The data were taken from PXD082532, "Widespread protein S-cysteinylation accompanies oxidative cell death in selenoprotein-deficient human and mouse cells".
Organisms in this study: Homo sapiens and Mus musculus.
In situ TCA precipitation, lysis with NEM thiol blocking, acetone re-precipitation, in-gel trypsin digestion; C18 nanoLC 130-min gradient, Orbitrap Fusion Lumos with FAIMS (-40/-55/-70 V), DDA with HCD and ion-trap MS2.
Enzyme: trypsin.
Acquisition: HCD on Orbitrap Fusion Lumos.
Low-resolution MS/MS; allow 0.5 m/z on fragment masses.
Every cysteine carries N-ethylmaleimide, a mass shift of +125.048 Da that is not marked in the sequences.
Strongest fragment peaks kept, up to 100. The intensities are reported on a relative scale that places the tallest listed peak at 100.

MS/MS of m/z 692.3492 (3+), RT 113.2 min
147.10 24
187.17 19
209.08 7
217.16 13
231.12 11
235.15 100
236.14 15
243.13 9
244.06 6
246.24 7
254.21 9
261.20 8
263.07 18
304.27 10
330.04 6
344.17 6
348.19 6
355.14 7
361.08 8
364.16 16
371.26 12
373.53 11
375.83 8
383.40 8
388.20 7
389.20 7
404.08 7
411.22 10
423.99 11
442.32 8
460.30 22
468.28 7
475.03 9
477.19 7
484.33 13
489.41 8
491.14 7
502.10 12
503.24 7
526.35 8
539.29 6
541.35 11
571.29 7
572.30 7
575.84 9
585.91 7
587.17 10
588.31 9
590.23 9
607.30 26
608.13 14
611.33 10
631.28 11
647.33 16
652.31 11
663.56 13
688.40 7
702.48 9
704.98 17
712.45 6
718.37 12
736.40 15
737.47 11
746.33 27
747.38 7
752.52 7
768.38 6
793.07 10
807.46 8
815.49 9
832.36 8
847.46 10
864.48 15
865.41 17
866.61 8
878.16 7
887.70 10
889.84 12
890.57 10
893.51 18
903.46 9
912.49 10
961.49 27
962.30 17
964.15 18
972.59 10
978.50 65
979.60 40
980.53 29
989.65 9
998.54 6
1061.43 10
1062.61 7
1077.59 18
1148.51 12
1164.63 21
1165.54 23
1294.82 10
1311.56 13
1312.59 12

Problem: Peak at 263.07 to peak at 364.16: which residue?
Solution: A gap of 101.09 fits threonine (T), residue mass 101.05.

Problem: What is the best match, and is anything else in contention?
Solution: DFTEGTLFSVNQEFSLIK (confidence 99%)

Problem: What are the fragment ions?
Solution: 147.10 (y1), 187.17 (y3++), 460.30 (y4), 607.30 (y5), 304.27 (y5++), 736.40 (y6), 864.48 (y7), 978.50 (y8), 1077.59 (y9), 539.29 (y9++), 1164.63 (y10), 263.07 (b2), 364.16 (b3), 998.54 (b9), 243.13 (y2-NH3), 442.32 (y4-H2O), 718.37 (y6-H2O), 961.49 (y8-NH3), 746.33 (b7-H2O), 235.15 (a2), 847.46 (y7-NH3 or y15-H2O++), 747.38 (b7-H2O isotope), 962.30 (y8-NH3 isotope), 979.60 (y8 isotope)

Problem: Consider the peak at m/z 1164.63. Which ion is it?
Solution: m/z 1164.63 = y10; the last 10 residues (SVNQEFSLIK), charge 1+.